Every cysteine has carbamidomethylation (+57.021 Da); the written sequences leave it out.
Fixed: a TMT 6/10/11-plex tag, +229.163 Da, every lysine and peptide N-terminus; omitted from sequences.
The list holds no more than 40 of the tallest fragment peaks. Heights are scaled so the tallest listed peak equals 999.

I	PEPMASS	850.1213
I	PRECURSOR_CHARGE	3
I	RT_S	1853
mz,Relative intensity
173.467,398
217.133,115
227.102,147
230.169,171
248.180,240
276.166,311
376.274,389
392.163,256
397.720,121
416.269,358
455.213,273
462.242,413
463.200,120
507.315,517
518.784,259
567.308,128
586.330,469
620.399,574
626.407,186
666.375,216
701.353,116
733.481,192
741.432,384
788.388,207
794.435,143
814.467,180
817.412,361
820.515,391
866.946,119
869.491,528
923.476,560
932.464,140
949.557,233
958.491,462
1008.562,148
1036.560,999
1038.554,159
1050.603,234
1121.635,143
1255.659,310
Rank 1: AHIDQELPFM[Oxidation]ATESILMK (prob. 0.99)
Modifications: oxidation on M10; Molecular formula: C108[13C]8H188N24[15N]2O33S2; Calculated mass: 2547.3483 Da; Precursor mass error: -2.4 ppm; Bonds covered: 13 of 17; Protein match: Adenylosuccinate lyase (CTHT_0024020, G0S543); Measured neutral mass: 2547.342 Da; Residues whose order the peaks leave open: A1-D4, F9-M10
Peak identities:
  230.169 cleaved tag
  376.274 y1
  392.163 int PFM[Oxidation]
  397.720 b5^2+
  462.242 b6^2+
  463.200 int PFM[Oxidation]A
  507.315 y2
  518.784 b7^2+
  567.308 b8^2+
  620.399 y3
  666.375 b4
  733.481 y4
  794.435 b5
  820.515 y5
  923.476 b6
  949.557 y6
  1008.562 a7
  1036.560 b7
  1050.603 y7
  1121.635 y8

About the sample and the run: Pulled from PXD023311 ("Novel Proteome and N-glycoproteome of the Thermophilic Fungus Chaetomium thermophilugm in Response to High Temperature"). Origin (species): Thermochaetoides thermophila. Conditions of this sample: strain: CGMCC 3.17990; material: mycelium; medium: CCM medium; time: 3 days growth; temperature: 30, 50 and 55 °C mixed in one TMT set; fraction: 3. Proteolysis was carried out with trypsin. These are HCD spectra acquired on Q Exactive Plus.